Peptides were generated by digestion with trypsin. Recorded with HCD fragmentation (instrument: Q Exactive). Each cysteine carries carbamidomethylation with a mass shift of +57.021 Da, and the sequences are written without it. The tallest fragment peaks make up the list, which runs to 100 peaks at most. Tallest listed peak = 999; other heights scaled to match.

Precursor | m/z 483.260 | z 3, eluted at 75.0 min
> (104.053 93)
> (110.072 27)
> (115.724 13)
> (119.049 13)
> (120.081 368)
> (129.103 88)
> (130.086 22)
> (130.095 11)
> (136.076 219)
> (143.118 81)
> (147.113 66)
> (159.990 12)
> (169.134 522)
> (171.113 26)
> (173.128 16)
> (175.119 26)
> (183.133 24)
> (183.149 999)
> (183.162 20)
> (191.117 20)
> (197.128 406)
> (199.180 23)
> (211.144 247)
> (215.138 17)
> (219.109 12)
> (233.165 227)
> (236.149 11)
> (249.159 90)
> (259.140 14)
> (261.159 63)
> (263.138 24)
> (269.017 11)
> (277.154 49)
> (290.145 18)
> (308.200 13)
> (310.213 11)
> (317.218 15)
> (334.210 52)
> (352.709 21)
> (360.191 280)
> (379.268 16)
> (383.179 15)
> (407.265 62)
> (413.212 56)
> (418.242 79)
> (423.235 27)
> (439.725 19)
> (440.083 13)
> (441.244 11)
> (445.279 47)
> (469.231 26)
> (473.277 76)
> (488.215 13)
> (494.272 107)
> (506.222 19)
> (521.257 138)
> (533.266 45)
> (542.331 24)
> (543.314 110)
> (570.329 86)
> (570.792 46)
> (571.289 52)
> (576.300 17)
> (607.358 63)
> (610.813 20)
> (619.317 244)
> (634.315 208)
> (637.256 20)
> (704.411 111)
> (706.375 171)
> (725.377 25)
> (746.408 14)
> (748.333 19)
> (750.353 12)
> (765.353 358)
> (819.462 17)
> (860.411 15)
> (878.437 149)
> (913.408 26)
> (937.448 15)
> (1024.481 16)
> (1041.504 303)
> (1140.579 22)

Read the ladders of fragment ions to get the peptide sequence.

Taking the precursor at m/z 483.260 with its charge of 3+, we get a neutral mass of 1446.758 Da.

Take water plus a proton (19.018) as the start and read the y series from the C-terminus:
y1 147.113: +128.095 = K
y3 418.242: +271.129 = a gap that may be D + R (this step gives no order)
y4 533.266: +115.024 = D
y5 634.315: +101.049 = T
y6 765.353: +131.038 = M
y7 878.437: +113.084 = L/I
y8 1041.504: +163.067 = Y
y9 1140.579: +99.075 = V
Interval from the last y ion to the full peptide (MH+): 307.19 = a gap, left open

The b series is read from the N-terminus and starts from a proton (1.007):
b2 211.144: +210.137 = a gap that may be L/I + P (this step gives no order)
b3 308.200: +97.056 = P
b4 407.265: +99.065 = V
b5 570.329: +163.064 = Y

These steps get as far as [210.137]PVYLMTD[271.129]K, leaving the gaps open. L stands for leucine or isoleucine, which have the same mass.

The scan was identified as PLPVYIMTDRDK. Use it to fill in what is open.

210.137 Da is PL, whose residues add up to 210.137.
271.129 Da is RD, whose residues add up to 271.128.
Whole peptide: calculated 1446.754 Da, measured 1446.758.

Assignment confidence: 0.99
Annotated peaks: y1 147.11; y3 418.24; y4 533.27; y5 634.32; y6 765.35; y6 2+ 383.18; y7 878.44; y7 2+ 439.73; y8 1041.50; y8 2+ 521.26; y9 1140.58; y9 2+ 570.79; y10 2+ 619.32; y10 3+ 413.21; b2 211.14; b3 308.20; b4 407.27; b5 570.33; y1-H2O 129.10; y1-NH3 130.09; y6-NH3 748.33; y8-NH3 1024.48; y10-NH3 2+ 610.81; a2 183.15; a4 379.27; a5 542.33; internal-PV-CO 169.13; internal-PV 197.13; internal-YI-CO 249.16; internal-VY 263.14; internal-YI 277.15; internal-LPV 310.21; internal-PVY 360.19; internal-LPVY 473.28; imm(M) 104.05; imm(Y) 136.08; y9 2+ M+1 571.29